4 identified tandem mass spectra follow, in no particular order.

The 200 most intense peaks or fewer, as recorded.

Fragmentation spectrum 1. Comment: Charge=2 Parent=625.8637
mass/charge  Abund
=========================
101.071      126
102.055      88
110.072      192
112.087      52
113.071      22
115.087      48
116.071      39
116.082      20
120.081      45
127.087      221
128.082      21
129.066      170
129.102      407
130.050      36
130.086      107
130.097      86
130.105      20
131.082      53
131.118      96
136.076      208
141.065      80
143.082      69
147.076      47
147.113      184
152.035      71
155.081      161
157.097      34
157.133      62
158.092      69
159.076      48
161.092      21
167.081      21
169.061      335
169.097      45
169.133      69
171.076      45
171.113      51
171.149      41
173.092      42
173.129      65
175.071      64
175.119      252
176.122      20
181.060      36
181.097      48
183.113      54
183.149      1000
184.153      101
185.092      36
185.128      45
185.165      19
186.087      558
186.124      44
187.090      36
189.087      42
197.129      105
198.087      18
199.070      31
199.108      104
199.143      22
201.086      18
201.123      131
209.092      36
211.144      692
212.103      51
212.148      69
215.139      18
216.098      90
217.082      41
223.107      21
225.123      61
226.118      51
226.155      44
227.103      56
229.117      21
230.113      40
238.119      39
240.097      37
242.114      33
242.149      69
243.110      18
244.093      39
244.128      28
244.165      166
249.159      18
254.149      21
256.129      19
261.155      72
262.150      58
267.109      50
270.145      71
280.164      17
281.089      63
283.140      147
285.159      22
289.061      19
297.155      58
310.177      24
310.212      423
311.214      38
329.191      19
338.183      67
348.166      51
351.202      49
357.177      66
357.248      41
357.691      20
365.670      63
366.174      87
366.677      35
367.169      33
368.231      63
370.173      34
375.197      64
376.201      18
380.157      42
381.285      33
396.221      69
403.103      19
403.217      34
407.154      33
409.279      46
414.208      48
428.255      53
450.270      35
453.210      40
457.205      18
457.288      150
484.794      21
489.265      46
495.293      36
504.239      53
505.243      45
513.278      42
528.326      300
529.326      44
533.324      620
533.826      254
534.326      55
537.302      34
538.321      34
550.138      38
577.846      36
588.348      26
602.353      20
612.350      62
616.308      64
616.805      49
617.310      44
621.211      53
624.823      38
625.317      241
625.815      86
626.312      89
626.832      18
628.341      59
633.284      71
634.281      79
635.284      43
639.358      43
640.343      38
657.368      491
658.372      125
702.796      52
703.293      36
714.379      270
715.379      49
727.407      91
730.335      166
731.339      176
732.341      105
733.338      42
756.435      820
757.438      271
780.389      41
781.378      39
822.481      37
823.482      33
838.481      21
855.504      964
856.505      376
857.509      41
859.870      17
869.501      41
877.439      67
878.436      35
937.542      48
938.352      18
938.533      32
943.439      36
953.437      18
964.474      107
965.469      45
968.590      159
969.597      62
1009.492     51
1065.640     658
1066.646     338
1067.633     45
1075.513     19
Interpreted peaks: {"101.071": "Q immonium", "102.055": "E immonium", "112.087": "R-NH3 immonium", "129.066": "internal AG", "129.102": "y1-H2O", "130.086": "y1-NH3", "147.113": "y1", "158.092": "a2", "169.061": "b2-NH3", "171.149": "internal VV-CO", "173.092": "internal EA-CO", "183.149": "internal PI-CO", "184.153": "internal PI-CO M+1", "186.087": "b2", "187.090": "b2 M+1", "199.143": "internal VV", "201.086": "internal EA", "201.123": "internal VE-CO", "211.144": "internal PI", "212.148": "internal PI M+1", "226.118": "internal QP", "226.155": "y2-H2O", "229.117": "internal VE", "244.165": "y2", "283.140": "b3", "310.212": "internal PIV", "311.214": "internal PIV M+1", "329.191": "y6^2", "357.177": "internal VEAG", "368.231": "a4", "396.221": "b4", "409.279": "internal PIVV", "414.208": "internal EAGR", "428.255": "y8^2", "457.288": "y4", "484.794": "y9^2", "495.293": "b5", "528.326": "y5", "529.326": "y5 M+1", "533.324": "y10^2", "533.826": "y10^2 M+1", "534.326": "y10^2 M+2", "538.321": "internal PIVVE", "588.348": "y11-H2O^2", "639.358": "y6-H2O", "640.343": "y6-NH3", "657.368": "y6", "658.372": "y6 M+1", "756.435": "y7", "757.438": "y7 M+1", "838.481": "y8-NH3", "855.504": "y8", "856.505": "y8 M+1", "857.509": "y8 M+2", "968.590": "y9", "969.597": "y9 M+1", "1065.640": "y10", "1066.646": "y10 M+1"}
Shortlist:
  GQPIVVEAGRPK (firm, 99%)

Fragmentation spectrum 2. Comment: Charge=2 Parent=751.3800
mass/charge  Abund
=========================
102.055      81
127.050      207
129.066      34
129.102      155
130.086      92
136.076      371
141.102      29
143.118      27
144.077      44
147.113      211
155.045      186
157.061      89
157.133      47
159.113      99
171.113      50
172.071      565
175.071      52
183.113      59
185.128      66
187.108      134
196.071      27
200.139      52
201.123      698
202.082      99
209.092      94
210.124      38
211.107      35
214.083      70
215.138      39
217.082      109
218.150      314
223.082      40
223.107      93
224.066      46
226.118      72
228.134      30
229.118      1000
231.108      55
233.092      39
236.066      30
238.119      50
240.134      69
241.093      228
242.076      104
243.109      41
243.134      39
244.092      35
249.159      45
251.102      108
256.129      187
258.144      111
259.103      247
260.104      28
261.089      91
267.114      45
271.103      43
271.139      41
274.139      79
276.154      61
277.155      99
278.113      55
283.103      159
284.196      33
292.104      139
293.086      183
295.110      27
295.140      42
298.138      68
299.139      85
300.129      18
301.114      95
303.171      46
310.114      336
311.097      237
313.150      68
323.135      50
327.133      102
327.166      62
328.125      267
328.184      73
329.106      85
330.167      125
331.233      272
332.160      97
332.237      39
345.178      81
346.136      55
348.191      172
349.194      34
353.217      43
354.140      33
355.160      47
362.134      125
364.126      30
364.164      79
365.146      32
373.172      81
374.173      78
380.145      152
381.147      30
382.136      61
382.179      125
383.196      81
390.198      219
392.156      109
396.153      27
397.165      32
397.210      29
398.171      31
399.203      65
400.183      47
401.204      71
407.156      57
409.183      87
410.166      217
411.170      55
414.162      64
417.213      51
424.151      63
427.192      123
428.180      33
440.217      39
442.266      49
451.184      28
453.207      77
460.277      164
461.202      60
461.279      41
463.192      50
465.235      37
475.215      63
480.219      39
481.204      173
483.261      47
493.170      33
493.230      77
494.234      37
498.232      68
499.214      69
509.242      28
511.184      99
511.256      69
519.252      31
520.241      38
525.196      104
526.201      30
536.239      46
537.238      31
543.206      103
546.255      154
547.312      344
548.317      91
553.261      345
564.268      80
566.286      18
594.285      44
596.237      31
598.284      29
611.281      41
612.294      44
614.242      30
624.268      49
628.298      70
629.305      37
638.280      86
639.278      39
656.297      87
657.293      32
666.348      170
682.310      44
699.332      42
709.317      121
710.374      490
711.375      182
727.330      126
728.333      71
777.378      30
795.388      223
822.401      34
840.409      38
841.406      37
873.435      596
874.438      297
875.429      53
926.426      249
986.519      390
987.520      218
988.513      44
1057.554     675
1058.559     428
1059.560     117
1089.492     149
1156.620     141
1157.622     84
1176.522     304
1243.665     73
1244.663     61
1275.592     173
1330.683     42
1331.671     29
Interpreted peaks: {"102.055": "E immonium", "129.102": "y1-H2O", "130.086": "y1-NH3", "136.076": "Y immonium", "143.118": "internal VA-CO", "144.077": "a2", "147.113": "y1", "155.045": "b2-NH3", "157.061": "internal SS-H2O", "157.133": "internal AL-CO", "159.113": "internal SV-CO", "171.113": "internal VA", "172.071": "b2", "175.071": "internal SS", "185.128": "internal AL", "187.108": "internal SV", "200.139": "y2-H2O", "201.123": "y2-NH3", "202.082": "internal NS", "215.138": "internal EI-CO", "217.082": "internal SE", "218.150": "y2", "223.107": "internal YS-CO", "231.108": "a3", "233.092": "internal YS-H2O", "240.134": "internal SVA-H2O", "241.093": "b3-H2O", "242.076": "b3-NH3", "243.134": "internal EI", "249.159": "internal LY-CO", "251.102": "internal YS", "256.129": "internal SSV-H2O", "258.144": "internal SVA", "259.103": "b3", "260.104": "b3 M+1", "274.139": "internal SSV", "277.155": "internal LY", "284.196": "internal VAL", "299.139": "internal YY-CO", "327.133": "internal YY", "328.125": "b4-H2O", "329.106": "b4-NH3", "330.167": "internal SEI", "331.233": "y3", "332.237": "y3 M+1", "345.178": "internal SSVA", "346.136": "b4", "348.191": "internal ALY", "349.194": "internal ALY M+1", "362.134": "internal YSE-H2O", "380.145": "internal YSE", "381.147": "internal YSE M+1", "401.204": "internal SEIA", "427.192": "b5-H2O", "428.180": "b5-NH3", "440.217": "internal LYY", "442.266": "y4-H2O", "460.277": "y4", "461.279": "y4 M+1", "493.230": "internal YSEI", "494.234": "internal YSEI M+1", "498.232": "b6-H2O", "499.214": "b6-NH3", "511.256": "internal ALYY", "543.206": "internal YYSE", "547.312": "y5", "548.317": "y5 M+1", "612.294": "b7-NH3", "710.374": "y6", "711.375": "y6 M+1", "873.435": "y7", "874.438": "y7 M+1", "986.519": "y8", "987.520": "y8 M+1", "1057.554": "y9", "1058.559": "y9 M+1", "1059.560": "y9 M+2", "1156.620": "y10", "1157.622": "y10 M+1", "1243.665": "y11", "1244.663": "y11 M+1", "1330.683": "y12"}
Shortlist:
  GNSSVALYYSEIAK (firm, 99%)

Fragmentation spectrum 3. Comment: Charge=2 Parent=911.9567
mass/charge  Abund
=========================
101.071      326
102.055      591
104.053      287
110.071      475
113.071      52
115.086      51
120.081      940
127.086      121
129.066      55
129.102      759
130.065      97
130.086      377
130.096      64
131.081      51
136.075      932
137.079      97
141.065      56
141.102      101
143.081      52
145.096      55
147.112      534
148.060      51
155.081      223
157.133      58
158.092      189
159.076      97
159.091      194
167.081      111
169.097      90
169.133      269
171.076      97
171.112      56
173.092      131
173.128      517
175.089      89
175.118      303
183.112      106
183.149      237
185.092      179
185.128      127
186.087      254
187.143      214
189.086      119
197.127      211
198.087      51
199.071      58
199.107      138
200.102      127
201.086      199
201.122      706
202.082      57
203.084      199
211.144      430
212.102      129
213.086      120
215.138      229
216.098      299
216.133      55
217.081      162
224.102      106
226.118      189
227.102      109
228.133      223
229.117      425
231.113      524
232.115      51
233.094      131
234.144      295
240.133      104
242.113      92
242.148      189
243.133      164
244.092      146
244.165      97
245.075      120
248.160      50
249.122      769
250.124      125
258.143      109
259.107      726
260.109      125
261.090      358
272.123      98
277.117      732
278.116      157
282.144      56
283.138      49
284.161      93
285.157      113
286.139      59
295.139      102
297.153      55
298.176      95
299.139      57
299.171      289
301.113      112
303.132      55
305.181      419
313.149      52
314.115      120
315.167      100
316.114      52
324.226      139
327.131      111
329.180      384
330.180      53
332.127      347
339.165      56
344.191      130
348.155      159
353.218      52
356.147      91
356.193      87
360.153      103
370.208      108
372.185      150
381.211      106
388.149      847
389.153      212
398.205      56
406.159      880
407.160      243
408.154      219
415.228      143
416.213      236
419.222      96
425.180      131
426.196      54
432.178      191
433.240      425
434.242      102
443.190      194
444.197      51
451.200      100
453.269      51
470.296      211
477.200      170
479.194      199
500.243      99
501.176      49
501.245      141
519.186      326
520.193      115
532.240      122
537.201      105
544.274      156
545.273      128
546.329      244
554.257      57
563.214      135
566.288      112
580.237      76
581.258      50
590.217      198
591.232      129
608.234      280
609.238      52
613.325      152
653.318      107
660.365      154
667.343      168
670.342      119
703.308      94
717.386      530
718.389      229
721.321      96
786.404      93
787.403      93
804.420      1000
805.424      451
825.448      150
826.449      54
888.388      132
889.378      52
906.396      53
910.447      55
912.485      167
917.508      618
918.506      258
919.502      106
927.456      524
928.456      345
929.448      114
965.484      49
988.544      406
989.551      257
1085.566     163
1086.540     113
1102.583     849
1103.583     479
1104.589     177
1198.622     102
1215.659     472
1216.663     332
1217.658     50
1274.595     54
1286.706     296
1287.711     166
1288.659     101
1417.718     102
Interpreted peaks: {"101.071": "Q immonium", "102.055": "a1", "104.053": "M immonium", "120.081": "F immonium", "129.102": "y1-H2O", "130.086": "y1-NH3", "131.081": "internal AS-CO", "141.065": "internal AS-H2O", "147.112": "y1", "157.133": "internal AI-CO", "158.092": "internal NA-CO", "159.076": "internal AS", "173.128": "internal LS-CO", "175.089": "internal MA-CO", "183.112": "internal LS-H2O", "185.128": "internal AI", "186.087": "internal NA", "200.102": "internal QA", "201.122": "internal LS", "203.084": "internal MA", "216.133": "y2-H2O", "228.133": "internal IN", "233.094": "internal EM-CO", "234.144": "y2", "240.133": "internal LSG-H2O", "242.148": "internal LQ", "249.122": "a2", "250.124": "a2 M+1", "258.143": "internal LSG", "259.107": "b2-H2O", "260.109": "b2-H2O M+1", "261.090": "internal EM", "277.117": "b2", "285.157": "internal GNL", "299.171": "internal AIN", "305.181": "y3", "314.115": "internal EMA-H2O", "329.180": "internal ALSG", "332.127": "internal EMA", "356.193": "internal NLQ", "370.208": "internal AINA", "372.185": "internal LSGN", "388.149": "b3-H2O", "389.153": "b3-H2O M+1", "406.159": "b3", "407.160": "b3 M+1", "415.228": "y4-H2O", "416.213": "y4-NH3", "433.240": "y4", "434.242": "y4 M+1", "479.194": "internal FEMA", "519.186": "b4-H2O", "520.193": "b4-H2O M+1", "537.201": "b4", "546.329": "y5", "608.234": "b5", "609.238": "b5 M+1", "660.365": "y6", "703.308": "b6-H2O", "717.386": "y7", "718.389": "y7 M+1", "721.321": "b6", "786.404": "y8-H2O", "787.403": "y8-H2O M+1", "804.420": "y8", "805.424": "y8 M+1", "888.388": "b8-H2O", "889.378": "b8-NH3", "906.396": "b8", "917.508": "y9", "918.506": "y9 M+1", "919.502": "y9 M+2", "988.544": "y10", "989.551": "y10 M+1", "1085.566": "y11-NH3", "1102.583": "y11", "1103.583": "y11 M+1", "1104.589": "y11 M+2", "1215.659": "y12", "1216.663": "y12 M+1", "1217.658": "y12 M+2", "1286.706": "y13", "1287.711": "y13 M+1"}
Shortlist:
  EFEMAINALSGNLQASK (firm, 99%)

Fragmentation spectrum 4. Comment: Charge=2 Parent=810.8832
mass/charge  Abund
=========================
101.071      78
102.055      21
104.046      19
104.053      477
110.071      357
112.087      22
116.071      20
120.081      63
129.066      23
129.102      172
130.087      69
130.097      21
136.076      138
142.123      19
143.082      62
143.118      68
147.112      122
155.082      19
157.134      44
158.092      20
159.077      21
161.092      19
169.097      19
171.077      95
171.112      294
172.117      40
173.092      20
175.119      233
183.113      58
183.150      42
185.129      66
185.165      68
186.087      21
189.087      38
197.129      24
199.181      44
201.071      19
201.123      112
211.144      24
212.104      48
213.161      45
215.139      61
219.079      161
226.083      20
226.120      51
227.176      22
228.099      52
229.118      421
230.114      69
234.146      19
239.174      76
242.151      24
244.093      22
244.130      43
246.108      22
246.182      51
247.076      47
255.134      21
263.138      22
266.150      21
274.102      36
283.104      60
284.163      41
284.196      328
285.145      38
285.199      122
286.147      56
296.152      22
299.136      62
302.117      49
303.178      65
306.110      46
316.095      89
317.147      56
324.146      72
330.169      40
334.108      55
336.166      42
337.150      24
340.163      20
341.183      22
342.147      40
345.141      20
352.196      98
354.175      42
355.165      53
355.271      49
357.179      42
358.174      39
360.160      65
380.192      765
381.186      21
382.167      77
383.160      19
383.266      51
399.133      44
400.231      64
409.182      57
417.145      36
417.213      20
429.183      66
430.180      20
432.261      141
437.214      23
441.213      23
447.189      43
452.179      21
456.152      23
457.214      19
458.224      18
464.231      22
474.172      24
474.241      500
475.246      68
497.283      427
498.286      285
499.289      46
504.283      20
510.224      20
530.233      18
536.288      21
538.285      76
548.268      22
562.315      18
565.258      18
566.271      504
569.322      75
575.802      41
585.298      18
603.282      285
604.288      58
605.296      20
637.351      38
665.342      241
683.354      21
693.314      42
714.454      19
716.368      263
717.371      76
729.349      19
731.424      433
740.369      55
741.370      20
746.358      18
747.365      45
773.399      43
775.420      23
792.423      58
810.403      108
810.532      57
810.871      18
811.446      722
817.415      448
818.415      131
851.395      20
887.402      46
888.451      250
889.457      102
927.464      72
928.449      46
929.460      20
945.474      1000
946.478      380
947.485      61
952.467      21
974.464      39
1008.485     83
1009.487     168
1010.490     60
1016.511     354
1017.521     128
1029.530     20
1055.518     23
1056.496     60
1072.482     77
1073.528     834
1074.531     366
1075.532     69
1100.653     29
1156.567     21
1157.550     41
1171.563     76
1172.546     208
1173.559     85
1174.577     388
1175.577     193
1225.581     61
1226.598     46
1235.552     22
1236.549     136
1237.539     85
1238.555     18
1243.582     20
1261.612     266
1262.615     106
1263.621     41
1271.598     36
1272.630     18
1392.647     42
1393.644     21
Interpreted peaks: {"101.071": "Q immonium", "102.055": "E immonium", "104.053": "M immonium", "112.087": "R-NH3 immonium", "129.066": "internal GA", "155.082": "internal AT-H2O", "158.092": "y1-NH3", "159.077": "internal TG", "161.092": "internal ST-CO", "171.077": "internal ST-H2O", "173.092": "internal AT", "175.119": "y1", "186.087": "internal GAG", "189.087": "internal ST", "197.129": "internal TL-H2O", "201.071": "internal MS-H2O", "201.123": "a2", "212.104": "internal TGA-H2O", "215.139": "internal TL", "219.079": "internal MS", "228.099": "internal STG-H2O", "229.118": "b2", "230.114": "internal TGA", "246.108": "internal STG", "247.076": "internal DM", "286.147": "y2-NH3", "303.178": "y2", "316.095": "internal DMS-H2O", "317.147": "internal STGA", "334.108": "internal DMS", "342.147": "b3-H2O", "360.160": "b3", "429.183": "b4-H2O", "447.189": "b4", "457.214": "y4-NH3", "464.231": "y9-H2O^2", "474.241": "y4", "475.246": "y4 M+1", "603.282": "y5", "604.288": "y5 M+1", "605.296": "y5 M+2", "716.368": "y6", "717.371": "y6 M+1", "817.415": "y7", "818.415": "y7 M+1", "888.451": "y8", "889.457": "y8 M+1", "927.464": "y9-H2O", "928.449": "y9-NH3", "929.460": "y9-NH3 M+1", "945.474": "y9", "946.478": "y9 M+1", "947.485": "y9 M+2", "1016.511": "y10", "1017.521": "y10 M+1", "1055.518": "y11-H2O", "1056.496": "y11-NH3", "1073.528": "y11", "1074.531": "y11 M+1", "1075.532": "y11 M+2", "1156.567": "y12-H2O", "1157.550": "y12-NH3", "1174.577": "y12", "1175.577": "y12 M+1", "1261.612": "y13", "1262.615": "y13 M+1", "1263.621": "y13 M+2", "1392.647": "y14", "1393.644": "y14 M+1"}
Shortlist:
  LDMSTGAGATLEGNQR (firm, 99%)

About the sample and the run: Taxon: Drosophila melanogaster. Protease used: trypsin. Instrument used: Q Exactive. Fragmentation used: HCD.